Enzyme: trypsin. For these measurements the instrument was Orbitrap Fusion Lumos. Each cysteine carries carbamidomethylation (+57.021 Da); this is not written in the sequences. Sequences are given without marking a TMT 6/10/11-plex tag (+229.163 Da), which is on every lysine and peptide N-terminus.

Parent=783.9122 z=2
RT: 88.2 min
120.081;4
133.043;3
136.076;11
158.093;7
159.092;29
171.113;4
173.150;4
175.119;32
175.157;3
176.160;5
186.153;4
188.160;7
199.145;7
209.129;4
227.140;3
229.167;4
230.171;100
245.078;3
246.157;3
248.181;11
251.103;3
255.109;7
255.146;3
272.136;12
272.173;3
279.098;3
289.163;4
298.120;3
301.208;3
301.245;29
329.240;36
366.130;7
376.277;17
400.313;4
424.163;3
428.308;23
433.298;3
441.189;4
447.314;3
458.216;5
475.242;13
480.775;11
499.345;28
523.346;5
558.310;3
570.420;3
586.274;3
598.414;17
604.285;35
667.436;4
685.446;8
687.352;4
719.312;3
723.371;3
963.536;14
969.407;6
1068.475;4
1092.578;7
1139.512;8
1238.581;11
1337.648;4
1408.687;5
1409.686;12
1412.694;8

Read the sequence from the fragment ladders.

Precursor (2+) at m/z 783.9122: neutral mass 1565.810 Da.

y ladder, starting at 19.018 for water plus a proton, read from the C-terminus:
y1 175.119: +156.101 = R
y2 289.163: +114.044 = N
y3 475.242: +186.079 = W
y4 604.285: +129.043 = E
y5 719.312: +115.027 = D
y7 969.407: +250.095 = a gap that could be S + Y
y8 1068.475: +99.068 = V
y9 1139.512: +71.037 = A
y10 1238.581: +99.069 = V
Gap from the last y ion to MH+: 328.24 = V with the terminal +229.16

Series: b; read from: N-terminus; start: a proton (1.007):
b1 329.240: +328.233 = V with the terminal +229.16
b2 428.308: +99.068 = V
b3 499.345: +71.037 = A
b4 598.414: +99.069 = V
b5 685.446: +87.032 = S
b7 963.536: +278.090 = a gap that could be D + Y, or F + M, or M + M(+15.99)
b8 1092.578: +129.042 = E
MH+ minus water minus the last b ion: 456.23 = a stretch that the mass alone does not identify

Across the two ladders, b 685.446 to the complement of y 719.312: 163.07 = Y

Record: peptide VVAVSYDEWNR, matched; mass 1565.804 Da, calculated.

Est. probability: 99%
Annotation:
136.076,imm. Y
158.093,y1-NH3
159.092,imm. W
171.113,int. VA
175.119,y1
230.171,intact tag
245.078,int. DE
251.103,int. SY
272.136,y2-NH3
279.098,int. YD
289.163,y2
301.245,a1
329.240,b1
366.130,int. SYD
400.313,a2
428.308,b2
458.216,y3-NH3
475.242,y3
499.345,b3
570.420,a4
586.274,y4-H2O
598.414,b4
604.285,y4
667.436,b5-H2O
685.446,b5
719.312,y5
963.536,b7
969.407,y7
1068.475,y8
1092.578,b8
1139.512,y9
1238.581,y10